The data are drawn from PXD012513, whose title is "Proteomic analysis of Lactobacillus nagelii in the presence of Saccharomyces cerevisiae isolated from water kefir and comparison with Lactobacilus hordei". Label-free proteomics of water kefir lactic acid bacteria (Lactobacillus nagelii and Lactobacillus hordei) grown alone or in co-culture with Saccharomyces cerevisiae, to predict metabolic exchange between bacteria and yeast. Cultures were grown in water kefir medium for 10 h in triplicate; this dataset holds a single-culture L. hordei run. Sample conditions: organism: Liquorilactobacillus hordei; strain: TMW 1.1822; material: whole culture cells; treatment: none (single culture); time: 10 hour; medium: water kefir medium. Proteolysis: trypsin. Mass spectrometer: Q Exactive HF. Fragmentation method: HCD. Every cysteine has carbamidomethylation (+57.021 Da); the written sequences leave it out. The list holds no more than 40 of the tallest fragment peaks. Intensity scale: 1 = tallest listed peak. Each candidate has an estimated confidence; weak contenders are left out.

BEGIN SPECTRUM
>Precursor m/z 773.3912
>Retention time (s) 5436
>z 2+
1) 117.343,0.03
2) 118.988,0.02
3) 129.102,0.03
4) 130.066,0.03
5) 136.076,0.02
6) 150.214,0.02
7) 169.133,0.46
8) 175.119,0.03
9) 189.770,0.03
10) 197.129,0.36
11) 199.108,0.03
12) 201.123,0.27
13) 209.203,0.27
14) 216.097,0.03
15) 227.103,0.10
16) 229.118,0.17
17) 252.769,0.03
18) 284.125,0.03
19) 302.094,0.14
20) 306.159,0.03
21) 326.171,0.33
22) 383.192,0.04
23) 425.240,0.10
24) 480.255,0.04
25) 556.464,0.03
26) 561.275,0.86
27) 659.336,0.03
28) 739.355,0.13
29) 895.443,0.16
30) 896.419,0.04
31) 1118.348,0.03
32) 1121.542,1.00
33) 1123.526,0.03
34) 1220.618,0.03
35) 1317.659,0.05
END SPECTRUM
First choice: DIPVPEGVCVSFAR 0.99
PTMs: only the fixed ones
Elemental formula: C68H108N18O21S
Calculated mass: 1544.7657 Da
Error: +1.4 ppm
Intensity explained: 84%
Bond coverage: 7 of 13
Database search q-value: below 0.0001
Protein: 6-phosphogluconolactonase (BSQ49_03305, A0A3Q8CCM1)
Residues: 328-341
Species: Liquorilactobacillus hordei
Residues whose order the peaks leave open: D1-I2, P5-E6, G7-V8, C9-V10, S11-A13
Fragment ions: 1121.542: y10 | 561.275: y10^2+ | 169.133: internal PV-CO | 197.129: internal PV | 326.171: b3 | 201.123: a2 | 229.118: b2 | 895.443: y8 | 739.355: y6 | 227.103: internal PE | 425.240: b4 | 1317.659: y12 | 383.192: internal VPEG | 480.255: y4 | 284.125: internal PEG | 199.108: internal PE-CO | 175.119: y1 | 1220.618: y11 | 659.336: y12^2+